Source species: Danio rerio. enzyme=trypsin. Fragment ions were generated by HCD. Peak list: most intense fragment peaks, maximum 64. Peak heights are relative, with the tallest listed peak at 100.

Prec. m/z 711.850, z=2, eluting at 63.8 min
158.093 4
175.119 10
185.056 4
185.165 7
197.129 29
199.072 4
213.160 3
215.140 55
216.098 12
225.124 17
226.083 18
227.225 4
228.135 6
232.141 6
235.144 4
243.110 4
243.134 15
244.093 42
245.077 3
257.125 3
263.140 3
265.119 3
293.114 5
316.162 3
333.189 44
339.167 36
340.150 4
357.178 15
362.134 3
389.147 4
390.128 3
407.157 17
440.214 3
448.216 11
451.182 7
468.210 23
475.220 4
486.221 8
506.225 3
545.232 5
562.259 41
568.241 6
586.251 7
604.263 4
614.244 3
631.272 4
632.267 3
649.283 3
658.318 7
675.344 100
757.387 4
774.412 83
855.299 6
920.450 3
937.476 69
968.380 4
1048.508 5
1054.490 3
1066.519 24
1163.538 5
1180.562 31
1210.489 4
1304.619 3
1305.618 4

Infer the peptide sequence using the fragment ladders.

Taking the precursor at m/z 711.850 with its charge of 2+, we get a neutral mass of 1421.685 Da.

y ladder (C-terminus first), start = water + proton (19.018):
y1 175.119: +156.101 = R
y2 232.141: +57.022 = G
y3 333.189: +101.048 = T
y4 448.216: +115.027 = D
y5 562.259: +114.043 = N
y6 675.344: +113.085 = L/I
y7 774.412: +99.068 = V
y8 937.476: +163.064 = Y
y9 1066.519: +129.043 = E
y10 1180.562: +114.043 = N
How far from the last y ion to MH+? 242.13 = perhaps E + L/I, or K + N (order unknown)

Starting from a proton (1.007), the b series reads from the N-terminus:
b2 243.134: +242.127 = perhaps E + L/I, or K + N (order unknown)
b3 357.178: +114.044 = N
b4 486.221: +129.043 = E
b5 649.283: +163.062 = Y

These steps get as far as <gap 242.127>NEYVLNDTGR, leaving the gaps open. Leu and Ile weigh the same, so both are written L.

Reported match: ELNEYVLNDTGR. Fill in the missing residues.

242.127 = EL (calculated 242.127)
Its calculated mass is 1421.679 Da, and the precursor gives 1421.685.

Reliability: 99%
Peak assignments: 175.119 -> y1; 232.141 -> y2; 333.189 -> y3; 448.216 -> y4; 562.259 -> y5; 675.344 -> y6; 774.412 -> y7; 937.476 -> y8; 1066.519 -> y9; 1180.562 -> y10; 243.134 -> b2; 357.178 -> b3; 486.221 -> b4; 649.283 -> b5; 158.093 -> y1-NH3; 316.162 -> y3-NH3; 545.232 -> y5-NH3; 658.318 -> y6-NH3; 757.387 -> y7-NH3; 920.450 -> y8-NH3; 1048.508 -> y9-H2O; 1163.538 -> y10-NH3; 225.124 -> b2-H2O; 339.167 -> b3-H2O; 340.150 -> b3-NH3; 468.210 -> b4-H2O; 631.272 -> b5-H2O; 215.140 -> a2; 185.165 -> VL-CO internal; 213.160 -> VL internal; 216.098 -> NE-CO internal; 226.083 -> NE-H2O internal; 228.135 -> LN internal; 235.144 -> YV-CO internal; 244.093 -> NE internal; 263.140 -> YV internal; 265.119 -> EY-CO internal; 293.114 -> EY internal; 389.147 -> NEY-H2O internal; 407.157 -> NEY internal; 506.225 -> NEYV internal